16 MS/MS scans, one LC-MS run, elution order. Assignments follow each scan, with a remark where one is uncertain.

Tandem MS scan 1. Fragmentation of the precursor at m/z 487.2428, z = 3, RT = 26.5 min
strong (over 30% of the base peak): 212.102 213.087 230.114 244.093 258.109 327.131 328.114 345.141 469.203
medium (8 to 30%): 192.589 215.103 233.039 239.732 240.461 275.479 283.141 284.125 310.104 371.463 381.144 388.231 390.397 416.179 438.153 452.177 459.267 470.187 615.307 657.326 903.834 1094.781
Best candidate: RETVEAEDAAAAAR
Conf.: 60%
Peak labels:
y4	388.231
y5	459.267
b5	615.307

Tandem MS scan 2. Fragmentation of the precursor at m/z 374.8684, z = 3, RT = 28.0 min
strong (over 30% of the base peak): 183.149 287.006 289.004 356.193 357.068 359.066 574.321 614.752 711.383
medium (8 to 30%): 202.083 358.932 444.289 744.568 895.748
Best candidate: SNPIHGADLAK
Conf.: 90%
Peak labels:
b2	202.083
y7^2+	356.193
y6	574.321
y7	711.383

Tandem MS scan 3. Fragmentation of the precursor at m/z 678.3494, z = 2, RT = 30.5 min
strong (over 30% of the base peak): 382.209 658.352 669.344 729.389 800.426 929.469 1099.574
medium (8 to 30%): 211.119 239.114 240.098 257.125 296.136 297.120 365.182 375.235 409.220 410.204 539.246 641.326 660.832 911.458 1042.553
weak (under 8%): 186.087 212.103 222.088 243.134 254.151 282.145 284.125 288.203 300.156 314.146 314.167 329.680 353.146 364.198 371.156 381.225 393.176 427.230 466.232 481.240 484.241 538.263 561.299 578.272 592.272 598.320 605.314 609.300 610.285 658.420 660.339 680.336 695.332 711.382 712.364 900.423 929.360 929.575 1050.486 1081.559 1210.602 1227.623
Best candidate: QQGIEAAPGESIR
Conf.: 99%
Peak labels:
internal QG	186.087
b2-H2O	239.114
b2-NH3	240.098
internal IE	243.134
b2	257.125
internal GIE-H2O	282.145
internal PGE	284.125
y2	288.203
b3-H2O	296.136
b3-NH3	297.120
internal GIE	300.156
b3	314.146
y6^2+	329.680
internal PGES	371.156
y3	375.235
b4-H2O	409.220
b4-NH3	410.204
b4	427.230
internal PGESI	484.241
b5-H2O	538.263
b5-NH3	539.246
y5	561.299
y12-H2O^2+	605.314
b6-H2O	609.300
b6-NH3	610.285
y6-NH3	641.326
y6	658.352
precursor-H2O^2+	669.344
b7-H2O	680.336
y7-H2O	711.382
y7-NH3	712.364
y7	729.389
y8	800.426
y9-H2O	911.458
y9	929.469
y10	1042.553
b11-H2O	1050.486
y11-H2O	1081.559
y11	1099.574
y12-NH3	1210.602
y12	1227.623

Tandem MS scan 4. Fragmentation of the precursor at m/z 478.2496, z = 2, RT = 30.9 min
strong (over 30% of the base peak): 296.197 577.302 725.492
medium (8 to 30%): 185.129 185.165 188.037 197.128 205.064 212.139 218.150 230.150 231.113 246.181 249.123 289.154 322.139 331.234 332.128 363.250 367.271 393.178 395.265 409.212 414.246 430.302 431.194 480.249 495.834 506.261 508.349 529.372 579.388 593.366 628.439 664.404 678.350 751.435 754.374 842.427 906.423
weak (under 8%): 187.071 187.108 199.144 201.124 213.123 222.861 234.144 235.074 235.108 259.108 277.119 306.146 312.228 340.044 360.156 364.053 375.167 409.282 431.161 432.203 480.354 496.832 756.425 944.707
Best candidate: GM[+15.9949]SAYAIVK
Conf.: 90%
Peak labels:
b2	205.064
y2	246.181
y4	430.302
y5	593.366
y6	664.404
y7	751.435
Further peaks fit a co-eluting peptide: TKPVVVLAK, charge 2, m/z 477.82; its peaks: y2 218.150, b2 230.150, y3 331.234, y5 529.372, y6 628.439, y7 725.492

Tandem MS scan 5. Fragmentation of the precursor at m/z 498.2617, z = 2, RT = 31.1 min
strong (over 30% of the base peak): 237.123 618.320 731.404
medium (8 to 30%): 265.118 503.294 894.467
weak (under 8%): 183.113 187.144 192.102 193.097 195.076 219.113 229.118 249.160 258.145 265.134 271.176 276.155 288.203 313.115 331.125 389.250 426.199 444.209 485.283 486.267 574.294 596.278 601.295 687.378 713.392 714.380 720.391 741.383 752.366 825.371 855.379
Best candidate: TYIDNTIR
Conf.: 99%
Peak labels:
internal ID	229.118
a2	237.123
b2	265.118
y2-NH3	271.176
y2	288.203
internal DNT-H2O	313.115
internal DNT	331.125
y3	389.250
internal IDNT	444.209
y4-H2O	485.283
y4-NH3	486.267
y4	503.294
y5-NH3	601.295
y5	618.320
y6-H2O	713.392
y6-NH3	714.380
y6	731.404
y7	894.467

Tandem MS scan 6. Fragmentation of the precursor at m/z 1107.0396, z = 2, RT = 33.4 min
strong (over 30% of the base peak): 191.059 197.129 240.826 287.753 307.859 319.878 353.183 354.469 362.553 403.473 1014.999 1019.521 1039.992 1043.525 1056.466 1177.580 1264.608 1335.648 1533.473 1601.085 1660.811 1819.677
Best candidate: EAPSPAPVEASSAVSTENGSGIR
Conf.: 60%
Peak labels:
internal APSP	353.183
y12	1177.580
y13	1264.608
y14	1335.648
y17	1660.811

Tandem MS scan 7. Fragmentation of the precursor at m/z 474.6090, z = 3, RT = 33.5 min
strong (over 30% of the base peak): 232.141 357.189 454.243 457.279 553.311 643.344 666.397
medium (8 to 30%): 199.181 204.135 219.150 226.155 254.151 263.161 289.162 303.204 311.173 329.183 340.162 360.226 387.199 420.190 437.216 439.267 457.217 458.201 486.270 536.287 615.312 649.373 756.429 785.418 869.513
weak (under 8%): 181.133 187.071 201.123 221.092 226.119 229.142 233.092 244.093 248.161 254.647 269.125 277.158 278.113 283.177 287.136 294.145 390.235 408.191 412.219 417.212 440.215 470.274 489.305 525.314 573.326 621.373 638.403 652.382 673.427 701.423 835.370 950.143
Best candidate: KNNPVLIGEPGVGK
Conf.: 99%
Peak labels:
internal GE	187.071
y2	204.135
b2-NH3	226.119
y5^2+	229.142
internal PGV	254.151
b5^2+	277.158
y3	303.204
internal NPV	311.173
b3-NH3	340.162
b3	357.189
y4	360.226
b4-NH3	437.216
b4	454.243
y5	457.279
a5	525.314
b5-NH3	536.287
b5	553.311
a6	638.403
y7	643.344
b6-NH3	649.373
b6	666.397
y8	756.429
y9	869.513

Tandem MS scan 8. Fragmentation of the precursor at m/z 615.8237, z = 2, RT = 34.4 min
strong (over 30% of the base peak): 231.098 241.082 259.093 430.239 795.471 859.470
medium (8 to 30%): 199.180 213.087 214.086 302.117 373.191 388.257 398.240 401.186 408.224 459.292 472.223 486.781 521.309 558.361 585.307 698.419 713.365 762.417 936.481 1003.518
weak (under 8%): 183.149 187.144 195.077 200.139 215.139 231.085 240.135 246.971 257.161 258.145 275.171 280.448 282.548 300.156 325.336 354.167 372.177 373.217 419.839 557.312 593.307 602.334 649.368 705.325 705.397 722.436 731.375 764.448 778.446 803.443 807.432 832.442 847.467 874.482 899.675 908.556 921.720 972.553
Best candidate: EELPGM[+15.9949]VALQK
Conf.: 99%
Peak labels:
a2	231.098
b2-H2O	241.082
y2-H2O	257.161
y2-NH3	258.145
b2	259.093
y2	275.171
internal PGM[+15.9949]	302.117
b3-H2O	354.167
b3	372.177
y3	388.257
y8-CH4SO^2+	398.240
internal PGM[+15.9949]V	401.186
y8^2+	430.239
y4	459.292
internal PGM[+15.9949]VA	472.223
y9^2+	486.781
y5	558.361
internal PGM[+15.9949]VAL	585.307
y7-CH4SO	698.419
y6	705.397
y7	762.417
y8-CH4SO	795.471
y8	859.470
y9-CH4SO	908.556
y9	972.553

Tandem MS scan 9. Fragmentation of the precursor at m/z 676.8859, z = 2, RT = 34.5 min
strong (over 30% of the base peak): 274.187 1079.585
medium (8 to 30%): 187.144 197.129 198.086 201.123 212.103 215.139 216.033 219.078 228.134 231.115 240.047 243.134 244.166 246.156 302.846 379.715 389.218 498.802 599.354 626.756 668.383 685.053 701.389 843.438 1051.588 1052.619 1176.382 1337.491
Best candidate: INEQIRVPEVR
Conf.: 90%
Peak labels:
b2	228.134
y2	274.187
y8^2+	498.802
y5	599.354
a9	1051.588
b9	1079.585

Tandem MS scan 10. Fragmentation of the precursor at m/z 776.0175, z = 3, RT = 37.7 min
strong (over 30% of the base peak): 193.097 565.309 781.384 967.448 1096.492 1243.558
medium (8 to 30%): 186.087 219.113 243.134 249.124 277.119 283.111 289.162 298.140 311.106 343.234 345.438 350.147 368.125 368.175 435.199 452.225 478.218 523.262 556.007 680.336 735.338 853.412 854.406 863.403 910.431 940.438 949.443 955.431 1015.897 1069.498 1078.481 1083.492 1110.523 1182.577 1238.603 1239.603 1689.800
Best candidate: GYPDHSLGQQFEGETDLYGGR
Conf.: 99%
Peak labels:
internal GQ	186.087
a2	193.097
internal FE-CO	249.124
internal FE	277.119
y3	289.162
internal PDH	350.147
y4-NH3	435.199
y4	452.225
b9^2+	478.218
y5	565.309
y6	680.336
y7	781.384
y8	910.431
y9-H2O	949.443
b9	955.431
y9	967.448
y10-H2O	1078.481
b10	1083.492
y10	1096.492
y11	1243.558

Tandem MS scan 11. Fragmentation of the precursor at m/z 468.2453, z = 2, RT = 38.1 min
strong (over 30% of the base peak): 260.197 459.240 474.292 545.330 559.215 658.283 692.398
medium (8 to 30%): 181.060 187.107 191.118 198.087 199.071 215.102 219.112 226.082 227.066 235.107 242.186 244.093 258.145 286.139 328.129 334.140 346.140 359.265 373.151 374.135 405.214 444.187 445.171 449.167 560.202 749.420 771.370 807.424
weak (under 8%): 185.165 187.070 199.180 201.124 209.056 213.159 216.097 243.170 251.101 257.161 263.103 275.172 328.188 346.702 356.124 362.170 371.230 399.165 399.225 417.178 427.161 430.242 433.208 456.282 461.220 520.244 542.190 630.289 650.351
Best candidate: QDFADVLK
Conf.: 99%
Peak labels:
internal VL-CO	185.165
internal AD	187.070
internal DV-CO	187.107
internal FA-CO	191.118
internal VL	213.159
internal DV	215.102
a2	216.097
internal FA	219.112
b2-H2O	226.082
b2-NH3	227.066
internal DF-CO	235.107
y2-H2O	242.186
y2-NH3	243.170
b2	244.093
y2	260.197
internal DF	263.103
internal ADV	286.139
internal DVL	328.188
internal DFA	334.140
y6^2+	346.702
y3	359.265
b3-H2O	373.151
b3-NH3	374.135
internal ADVL	399.225
internal FADV	433.208
b4-H2O	444.187
b4-NH3	445.171
internal DFAD	449.167
y4-H2O	456.282
precursor-H2O^2+	459.240
y4	474.292
y5	545.330
b5-H2O	559.215
b5-NH3	560.202
b6-H2O	658.283
y6	692.398
b7-H2O	771.370
y7	807.424

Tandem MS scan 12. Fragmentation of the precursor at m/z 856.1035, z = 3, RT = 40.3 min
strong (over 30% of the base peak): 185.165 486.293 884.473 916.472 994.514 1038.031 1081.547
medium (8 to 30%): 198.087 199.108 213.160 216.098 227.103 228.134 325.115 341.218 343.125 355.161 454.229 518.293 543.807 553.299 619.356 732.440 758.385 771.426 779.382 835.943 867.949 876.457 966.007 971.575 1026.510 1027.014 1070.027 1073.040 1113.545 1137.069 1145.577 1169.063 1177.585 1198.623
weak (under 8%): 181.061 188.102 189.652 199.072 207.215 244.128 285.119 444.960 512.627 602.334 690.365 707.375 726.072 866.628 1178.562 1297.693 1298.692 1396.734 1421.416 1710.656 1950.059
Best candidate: LVQSSGYPEQVVEDM[+15.9949]RIPAYIR
Conf.: 90%
Peak labels:
a2	185.165
b2	213.160
b3	341.218
internal PEQ	355.161
internal PEQV	454.229
y8-CH4SO^2+	486.293
y8^2+	518.293
internal PEQVV	553.299
y5-NH3	602.334
y5	619.356
y6	732.440
y14-CH4SO^2+	835.943
y14^2+	867.949
y15-CH4SO^2+	884.473
y15^2+	916.472
y8-CH4SO	971.575
y17-CH4SO^2+	994.514
y17^2+	1026.510
y17^2+ isotope	1027.014
y18-CH4SO^2+	1038.031
y18^2+	1070.027
y19-CH4SO^2+	1081.547
y19^2+	1113.545
y20-CH4SO^2+	1145.577
y20-NH3^2+	1169.063
y20^2+	1177.585

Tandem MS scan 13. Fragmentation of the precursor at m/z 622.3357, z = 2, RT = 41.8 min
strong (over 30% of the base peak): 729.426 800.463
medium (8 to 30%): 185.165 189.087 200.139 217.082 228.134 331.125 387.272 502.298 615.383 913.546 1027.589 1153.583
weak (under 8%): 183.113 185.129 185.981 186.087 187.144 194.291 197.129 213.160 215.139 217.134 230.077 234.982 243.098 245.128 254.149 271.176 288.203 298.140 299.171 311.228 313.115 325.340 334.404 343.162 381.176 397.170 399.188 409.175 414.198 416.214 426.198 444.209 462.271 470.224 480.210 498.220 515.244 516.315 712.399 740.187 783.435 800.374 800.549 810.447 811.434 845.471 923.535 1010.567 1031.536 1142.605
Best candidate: TDNLANLDVLR
Conf.: 99%
Peak labels:
internal LA	185.129
internal VL-CO	185.165
internal AN	186.087
a2	189.087
internal NL-CO	200.139
internal VL	213.160
b2	217.082
internal NL	228.134
internal DN	230.077
y2-NH3	271.176
y2	288.203
internal NLA	299.171
b3-H2O	313.115
b3	331.125
internal DNL	343.162
y3	387.272
internal DNLA	414.198
a4	416.214
b4-H2O	426.198
b4	444.209
b5-NH3	498.220
y4	502.298
b5	515.244
y5	615.383
y6-NH3	712.399
y6	729.426
y7-NH3	783.435
y7	800.463
y8	913.546
y9-NH3	1010.567
y9	1027.589

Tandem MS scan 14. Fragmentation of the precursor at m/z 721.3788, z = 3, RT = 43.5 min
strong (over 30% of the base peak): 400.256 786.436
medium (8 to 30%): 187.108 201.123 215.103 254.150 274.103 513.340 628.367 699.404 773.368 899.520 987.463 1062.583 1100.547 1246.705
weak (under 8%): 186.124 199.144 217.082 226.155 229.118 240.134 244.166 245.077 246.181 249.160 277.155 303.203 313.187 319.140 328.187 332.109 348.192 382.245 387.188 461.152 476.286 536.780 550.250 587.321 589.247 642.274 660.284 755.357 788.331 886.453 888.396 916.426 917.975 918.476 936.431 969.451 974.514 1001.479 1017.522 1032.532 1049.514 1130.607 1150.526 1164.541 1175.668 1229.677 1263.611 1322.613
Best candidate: VDISEDEKAIYLSADIPGVK
Conf.: 99%
Peak labels:
a2	187.108
internal IS	201.123
b2	215.103
internal SE	217.082
internal DI	229.118
internal ED	245.077
y2	246.181
internal IY-CO	249.160
internal PGV	254.150
internal SAD	274.103
internal IY	277.155
y3	303.203
b3	328.187
internal SED	332.109
internal AIY	348.192
y4-H2O	382.245
internal LSAD	387.188
y4	400.256
internal SEDE	461.152
internal KAIY	476.286
y5	513.340
y6	628.367
y7	699.404
y8	786.436
b7	788.331
y9	899.520
b8	916.426
y17^2+	917.975
y17^2+ isotope	918.476
b9-H2O	969.451
y18^2+	974.514
b9	987.463
y10	1062.583
b10	1100.547
y11	1175.668
y12-NH3	1229.677
y12	1246.705
b11	1263.611

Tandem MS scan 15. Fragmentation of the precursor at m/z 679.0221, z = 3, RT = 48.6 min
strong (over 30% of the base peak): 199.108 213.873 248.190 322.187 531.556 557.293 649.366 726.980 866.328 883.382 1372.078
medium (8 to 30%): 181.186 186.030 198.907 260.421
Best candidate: AAITEALAYNDGPVLVDFR
Conf.: 60%
Peak labels:
y2	322.187
b6	557.293
y5	649.366

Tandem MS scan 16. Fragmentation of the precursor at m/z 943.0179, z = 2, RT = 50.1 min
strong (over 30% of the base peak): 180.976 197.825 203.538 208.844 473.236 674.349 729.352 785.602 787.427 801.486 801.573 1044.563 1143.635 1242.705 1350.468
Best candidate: LSELAEVVGLSIPSVSER
Conf.: 90%
Peak labels:
y4-NH3	473.236
y6	674.349
y7	787.427
y10	1044.563
y11	1143.635
y12	1242.705

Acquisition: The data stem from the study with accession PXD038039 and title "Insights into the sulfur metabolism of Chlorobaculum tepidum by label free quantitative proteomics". The sample originates from Chlorobaculum tepidum TLS. Experimental condition: material: extracellular sulfur globules; time: 20 hours post incubation. Protease for the digest: trypsin. The spectra were recorded with HCD fragmentation.